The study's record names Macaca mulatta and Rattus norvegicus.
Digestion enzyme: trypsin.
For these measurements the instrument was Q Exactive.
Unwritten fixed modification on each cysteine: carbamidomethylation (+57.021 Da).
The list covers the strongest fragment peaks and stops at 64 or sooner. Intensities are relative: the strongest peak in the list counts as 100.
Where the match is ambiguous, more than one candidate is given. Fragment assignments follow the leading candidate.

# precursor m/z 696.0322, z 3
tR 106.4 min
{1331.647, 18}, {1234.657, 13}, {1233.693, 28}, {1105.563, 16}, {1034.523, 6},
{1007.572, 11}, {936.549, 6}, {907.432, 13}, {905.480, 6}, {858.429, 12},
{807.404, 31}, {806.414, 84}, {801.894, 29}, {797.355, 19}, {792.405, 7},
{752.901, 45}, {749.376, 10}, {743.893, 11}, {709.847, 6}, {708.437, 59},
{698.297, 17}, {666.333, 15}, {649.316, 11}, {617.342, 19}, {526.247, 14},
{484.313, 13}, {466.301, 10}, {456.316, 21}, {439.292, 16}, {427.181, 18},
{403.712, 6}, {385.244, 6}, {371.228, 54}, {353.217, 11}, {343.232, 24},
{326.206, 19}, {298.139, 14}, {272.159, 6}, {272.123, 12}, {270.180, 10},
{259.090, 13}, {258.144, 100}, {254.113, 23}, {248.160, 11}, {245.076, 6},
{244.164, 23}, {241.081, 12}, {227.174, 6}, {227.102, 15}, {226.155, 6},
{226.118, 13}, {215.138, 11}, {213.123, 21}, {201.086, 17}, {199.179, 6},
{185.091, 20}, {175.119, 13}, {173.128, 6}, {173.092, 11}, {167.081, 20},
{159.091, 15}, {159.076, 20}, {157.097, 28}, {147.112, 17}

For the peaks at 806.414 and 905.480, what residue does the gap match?
With a residue mass of 99.068, valine (V) matches the gap of 99.066.

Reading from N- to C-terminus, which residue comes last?
Lysine, i.e. K.

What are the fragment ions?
{"147.112": "y1", "157.097": "y3-H3PO4++", "159.076": "b2", "167.081": "PS-H2O internal", "173.092": "EA-CO internal", "185.091": "PS internal", "199.179": "LL-CO internal", "201.086": "EA internal", "226.155": "y2-H2O", "227.102": "PE internal", "227.174": "LL internal", "244.164": "y2", "254.113": "y4-NH3++", "258.144": "b3", "270.180": "GVL internal", "272.123": "PSS internal", "298.139": "PEA internal", "343.232": "a4", "353.217": "b4-H2O", "371.228": "b4", "403.712": "y7++", "427.181": "PEAE internal", "456.316": "a5", "466.301": "b5-H2O", "484.313": "b5", "526.247": "PEAEV internal", "617.342": "y12-H3PO4++", "666.333": "y12++", "708.437": "y7-H3PO4", "709.847": "y13++", "752.901": "y15-H3PO4++", "801.894": "y15++", "806.414": "y7", "858.429": "y16++", "905.480": "y8", "936.549": "y9-H3PO4", "1034.523": "y9", "1105.563": "y10", "1233.693": "y12-H3PO4", "1331.647": "y12"}

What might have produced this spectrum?
TGVLLPSSPEAEVPGKLS[Phospho]PK
Posterior probability: 99%

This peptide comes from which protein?
non-specific serine/threonine protein kinase (NUAK1, F7H0S0, Macaca mulatta), residues 444 to 463; it is shared, with other genes numbering 1.